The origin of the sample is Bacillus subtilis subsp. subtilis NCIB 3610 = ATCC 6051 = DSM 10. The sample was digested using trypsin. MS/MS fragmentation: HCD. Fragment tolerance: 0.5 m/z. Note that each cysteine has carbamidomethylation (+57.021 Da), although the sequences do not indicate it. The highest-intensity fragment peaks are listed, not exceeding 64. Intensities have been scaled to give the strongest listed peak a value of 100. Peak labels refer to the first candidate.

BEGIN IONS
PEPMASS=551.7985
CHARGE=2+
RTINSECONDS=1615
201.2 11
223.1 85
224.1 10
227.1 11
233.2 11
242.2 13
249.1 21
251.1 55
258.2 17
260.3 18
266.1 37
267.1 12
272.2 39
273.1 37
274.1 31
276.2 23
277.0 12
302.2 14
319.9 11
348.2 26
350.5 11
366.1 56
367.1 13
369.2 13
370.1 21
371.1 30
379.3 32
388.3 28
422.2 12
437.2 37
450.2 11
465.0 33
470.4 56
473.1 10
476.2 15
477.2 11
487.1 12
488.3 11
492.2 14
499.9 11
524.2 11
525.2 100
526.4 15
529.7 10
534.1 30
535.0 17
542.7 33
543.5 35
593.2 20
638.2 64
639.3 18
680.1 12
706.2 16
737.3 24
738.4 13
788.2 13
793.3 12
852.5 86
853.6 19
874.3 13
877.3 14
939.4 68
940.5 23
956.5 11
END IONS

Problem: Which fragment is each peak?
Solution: 260.3 (y2); 388.3 (y3); 525.2 (y4); 638.2 (y5); 319.9 (y5(2+)); 737.3 (y6); 369.2 (y6(2+)); 852.5 (y7); 939.4 (y8); 470.4 (y8(2+)); 251.1 (b2); 366.1 (b3); 465.0 (b4); 956.5 (b8); 242.2 (y2-18); 370.1 (y3-18); 371.1 (y3-17); 348.2 (b3-18); 223.1 (a2); 542.7 (precursor-18(2+)); 367.1 (b3+i); 526.4 (y4+i); 639.3 (y5+i); 738.4 (y6+i); 853.6 (y7+i); 940.5 (y8+i)

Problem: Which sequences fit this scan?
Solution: YSDVIHQLK
Match confidence: 99%
Close rivals: n/a